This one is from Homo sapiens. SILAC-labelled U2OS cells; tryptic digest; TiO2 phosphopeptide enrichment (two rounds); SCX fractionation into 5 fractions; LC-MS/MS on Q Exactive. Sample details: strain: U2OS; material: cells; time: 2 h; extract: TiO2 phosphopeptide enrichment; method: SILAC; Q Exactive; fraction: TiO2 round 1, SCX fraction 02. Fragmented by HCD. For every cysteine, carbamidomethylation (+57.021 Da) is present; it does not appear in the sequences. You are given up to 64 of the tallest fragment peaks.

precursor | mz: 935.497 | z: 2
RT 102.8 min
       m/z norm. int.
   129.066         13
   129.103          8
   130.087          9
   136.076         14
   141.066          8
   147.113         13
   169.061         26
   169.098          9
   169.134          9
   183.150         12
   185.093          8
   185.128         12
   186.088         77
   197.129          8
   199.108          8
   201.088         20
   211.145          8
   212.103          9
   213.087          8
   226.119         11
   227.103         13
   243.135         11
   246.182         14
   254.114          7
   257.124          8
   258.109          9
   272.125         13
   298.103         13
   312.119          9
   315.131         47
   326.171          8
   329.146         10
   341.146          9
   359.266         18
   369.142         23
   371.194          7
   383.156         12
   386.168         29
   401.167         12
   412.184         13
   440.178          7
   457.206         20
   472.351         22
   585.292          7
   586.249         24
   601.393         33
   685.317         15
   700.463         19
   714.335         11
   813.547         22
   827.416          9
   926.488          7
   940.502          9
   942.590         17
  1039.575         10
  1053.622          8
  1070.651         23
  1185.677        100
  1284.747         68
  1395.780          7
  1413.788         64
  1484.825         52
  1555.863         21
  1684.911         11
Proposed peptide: GQEAAEVDQELVELLVK (99%)
Mods: none
Chemical formula: C81H136N20O30
Share of listed intensity explained: 78%
Organism: Homo sapiens
Precursor neutral mass: 1868.979 Da
Interpreted peaks: 1185.677: y10 | 186.088: b2 | 1284.747: y11 | 1413.788: y12 | 1484.825: y13 | 315.131: b3 | 601.393: y5 | 386.168: b4 | 169.061: b2-NH3 | 586.249: b6 | 1070.651: y9 | 369.142: b4-NH3 | 472.351: y4 | 813.547: y7 | 1555.863: y14 | 457.206: b5 | 201.088: internal EA | 700.463: y6 | 359.266: y3 | 942.590: y8 | 685.317: b7 | 246.182: y2 | 272.125: internal EAA | 298.103: b3-NH3 | 147.113: y1 | 401.167: internal EAAE | 243.135: internal EL | 1684.911: y15 | 329.146: internal QEA | 130.087: y1-NH3 | 258.109: internal QE | 129.103: y1-H2O | 1053.622: y9-NH3 | 440.178: b5-NH3 | 926.488: precursor-H2O++ | 371.194: internal QEL | 1395.780: y12-H2O | 254.114: internal EAA-H2O